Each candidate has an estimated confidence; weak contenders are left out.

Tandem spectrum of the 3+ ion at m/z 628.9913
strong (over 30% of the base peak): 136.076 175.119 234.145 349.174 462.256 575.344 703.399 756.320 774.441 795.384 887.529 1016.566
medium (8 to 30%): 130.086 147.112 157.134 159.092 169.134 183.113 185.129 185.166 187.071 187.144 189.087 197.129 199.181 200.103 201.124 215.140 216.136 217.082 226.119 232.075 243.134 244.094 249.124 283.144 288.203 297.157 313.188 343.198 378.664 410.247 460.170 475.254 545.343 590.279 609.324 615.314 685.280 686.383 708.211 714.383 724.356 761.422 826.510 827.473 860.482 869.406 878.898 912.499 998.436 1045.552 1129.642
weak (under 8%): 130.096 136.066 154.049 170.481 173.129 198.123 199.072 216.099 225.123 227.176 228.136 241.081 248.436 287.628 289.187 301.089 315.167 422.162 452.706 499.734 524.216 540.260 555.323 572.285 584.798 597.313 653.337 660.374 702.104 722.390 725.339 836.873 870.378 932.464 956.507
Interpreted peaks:
| m/z | ion |
|---|---|
| 130.086 | y1-NH3 |
| 147.112 | y1 |
| 157.134 | internal-AI-CO |
| 185.129 | internal-AI |
| 189.087 | a2 |
| 198.123 | internal-PQ-CO |
| 199.072 | b2-H2O |
| 199.181 | internal-LI-CO |
| 200.103 | internal-QA |
| 215.140 | internal-IE-CO |
| 216.099 | internal-QD-CO |
| 216.136 | y2-H2O |
| 217.082 | b2 |
| 225.123 | internal-IE-H2O |
| 226.119 | internal-PQ |
| 227.176 | internal-LI |
| 234.145 | y2 |
| 243.134 | internal-IE |
| 244.094 | internal-QD |
| 297.157 | internal-PQA |
| 313.188 | internal-QAI |
| 343.198 | y6-H2O²⁺ |
| 349.174 | y3 |
| 410.247 | internal-PQAI |
| 460.170 | b4 |
| 462.256 | y4 |
| 575.344 | y5 |
| 685.280 | b6 |
| 686.383 | y6-NH3 |
| 703.399 | y6 |
| 756.320 | b7 |
| 774.441 | y7 |
| 869.406 | b8 |
| 887.529 | y8 |
| 998.436 | b9 |
| 1016.566 | y9 |
| 1129.642 | y10 |
Sequences that fit:
1. SEQDPQAIELAQLIDSK (99%)
PTMs: none
Formula: C80H133N21O31
Mass error: +2.3 ppm
Cleavages seen: 13 of 16
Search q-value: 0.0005
Protein match: Mannitol-1-phosphate 5-dehydrogenase (mtlD, A0A7H8UBS5)
Protein positions: 336-352
Organism: Enterobacter cloacae
Measured neutral mass: 1883.952 Da
Stretches of unproven order: S1-E2, Q3-D4, P5-Q6

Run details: The sample material stems from Enterobacter cloacae. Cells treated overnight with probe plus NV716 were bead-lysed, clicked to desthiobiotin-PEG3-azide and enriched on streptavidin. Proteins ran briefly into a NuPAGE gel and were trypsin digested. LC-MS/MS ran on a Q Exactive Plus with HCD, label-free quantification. Experimental condition: strain: ATCC 23355; material: cell lysate; extract: streptavidin enrichment of click-labelled proteins. Protein cleavage by trypsin. Instrument used: Q Exactive Plus. The peak lists were processed by MaxQuant, which moves fragments of known charge to their 1+ m/z.